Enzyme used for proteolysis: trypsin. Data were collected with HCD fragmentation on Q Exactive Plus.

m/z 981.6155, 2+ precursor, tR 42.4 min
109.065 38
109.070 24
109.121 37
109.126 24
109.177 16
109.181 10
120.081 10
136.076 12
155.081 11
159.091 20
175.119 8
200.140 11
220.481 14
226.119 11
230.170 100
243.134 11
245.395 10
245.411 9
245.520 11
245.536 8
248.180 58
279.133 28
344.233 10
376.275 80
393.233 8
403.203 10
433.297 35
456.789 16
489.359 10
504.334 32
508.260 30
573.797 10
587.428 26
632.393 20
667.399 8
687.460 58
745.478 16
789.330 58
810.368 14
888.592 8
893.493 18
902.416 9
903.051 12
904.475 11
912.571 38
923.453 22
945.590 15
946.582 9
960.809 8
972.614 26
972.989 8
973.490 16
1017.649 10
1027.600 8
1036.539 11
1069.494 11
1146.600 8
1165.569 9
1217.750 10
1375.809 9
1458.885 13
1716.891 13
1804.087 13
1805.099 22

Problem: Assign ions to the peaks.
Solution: 376.275 is y1 +K(+229.16) | 433.297 is y2 +G | 504.334 is y3 +A | 632.393 is y4 +Q | 745.478 is y5 +L | 945.590 is y7 +SI | 1375.809 is y11 | 587.428 is b1 +(+229.16)-K(+229.16) | 888.592 is b4 +STI | 1217.750 is b7 +ESI | 1458.885 is b9 +LQ | 972.614 is precursor-H2O^2+ | 230.170 is tag ion

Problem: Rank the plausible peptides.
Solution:
1) (+229.16)-K(+229.16)STIESILQAGK(+229.16), 99%

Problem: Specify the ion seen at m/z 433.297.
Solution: m/z 433.297 is y2: the last 2 residues (GK), charge 1+.